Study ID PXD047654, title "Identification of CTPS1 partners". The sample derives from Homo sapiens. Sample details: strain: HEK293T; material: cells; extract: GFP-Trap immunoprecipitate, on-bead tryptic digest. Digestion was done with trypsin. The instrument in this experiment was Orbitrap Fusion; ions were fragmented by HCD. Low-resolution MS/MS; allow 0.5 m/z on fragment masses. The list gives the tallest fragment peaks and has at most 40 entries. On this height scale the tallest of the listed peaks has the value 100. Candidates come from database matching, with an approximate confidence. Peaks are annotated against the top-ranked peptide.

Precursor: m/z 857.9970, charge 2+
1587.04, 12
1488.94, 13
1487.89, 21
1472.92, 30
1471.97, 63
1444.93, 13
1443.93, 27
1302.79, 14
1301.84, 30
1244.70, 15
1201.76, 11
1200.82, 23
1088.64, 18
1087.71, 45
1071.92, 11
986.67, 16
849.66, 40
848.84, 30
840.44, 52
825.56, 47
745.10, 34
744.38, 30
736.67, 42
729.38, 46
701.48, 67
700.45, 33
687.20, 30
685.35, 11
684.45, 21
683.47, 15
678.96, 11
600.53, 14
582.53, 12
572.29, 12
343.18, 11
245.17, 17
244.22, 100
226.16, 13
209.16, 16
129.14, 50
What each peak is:
y1-H2O	129.14
y2-H2O	226.16
y2	244.22
y3	343.18
a5	600.53
b12^2	687.20
a6	701.48
b6	729.38
b13^2	736.67
y13^2	744.38
precursor-H2O^2	848.84
y9	986.67
b9	1071.92
y10	1087.71
y10 iso1	1088.64
y11	1200.82
y11 iso1	1201.76
y12	1301.84
y12 iso1	1302.79
a13	1443.93
b13	1471.97
b13 iso1	1472.92
y13	1487.89
y13 iso1	1488.94
y14	1587.04
Call: KVWTITSVRAETVPK, very strong
Chemical formula: C78H131N21O22 | Calculated mass: 1713.9778 Da | Error: +1.0 ppm | Taxon: Homo sapiens | Observed mass: 1713.979 Da